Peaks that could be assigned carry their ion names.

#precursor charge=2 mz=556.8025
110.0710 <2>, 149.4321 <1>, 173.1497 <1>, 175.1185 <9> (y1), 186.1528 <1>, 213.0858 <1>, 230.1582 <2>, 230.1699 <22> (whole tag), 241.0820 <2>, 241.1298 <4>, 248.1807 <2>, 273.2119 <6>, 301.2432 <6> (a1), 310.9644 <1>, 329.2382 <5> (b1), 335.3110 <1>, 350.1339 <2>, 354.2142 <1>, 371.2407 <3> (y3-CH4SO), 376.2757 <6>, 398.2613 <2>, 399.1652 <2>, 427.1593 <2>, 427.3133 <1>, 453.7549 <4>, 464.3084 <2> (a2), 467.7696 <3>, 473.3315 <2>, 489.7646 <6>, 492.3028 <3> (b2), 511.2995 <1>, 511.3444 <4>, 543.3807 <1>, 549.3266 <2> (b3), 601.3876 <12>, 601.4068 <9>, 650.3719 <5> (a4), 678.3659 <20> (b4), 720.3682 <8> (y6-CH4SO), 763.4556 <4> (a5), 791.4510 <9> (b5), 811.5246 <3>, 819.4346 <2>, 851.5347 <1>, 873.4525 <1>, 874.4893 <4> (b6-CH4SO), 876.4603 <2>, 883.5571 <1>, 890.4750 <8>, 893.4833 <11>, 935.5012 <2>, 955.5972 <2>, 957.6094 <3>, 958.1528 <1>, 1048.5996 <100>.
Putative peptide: (tmt)-VYGELM(ox)R [98%]
Monoisotopic mass: 1111.5899 Da | Precursor error: +0.5 ppm | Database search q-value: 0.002 | Source protein: Formin-binding protein 1-like (FNBP1L, A0A8I3NIE0) | Location: 97-103 | Species: Canis lupus | Neutral mass: 1111.590 Da | Order taken from the database: none

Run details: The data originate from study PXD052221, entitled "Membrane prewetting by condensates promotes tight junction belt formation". Derived from Canis lupus familiaris. Conditions of this sample: strain: MDCK-II. The peptides result from digestion with trypsin. Note that the instrument was Orbitrap Fusion Lumos.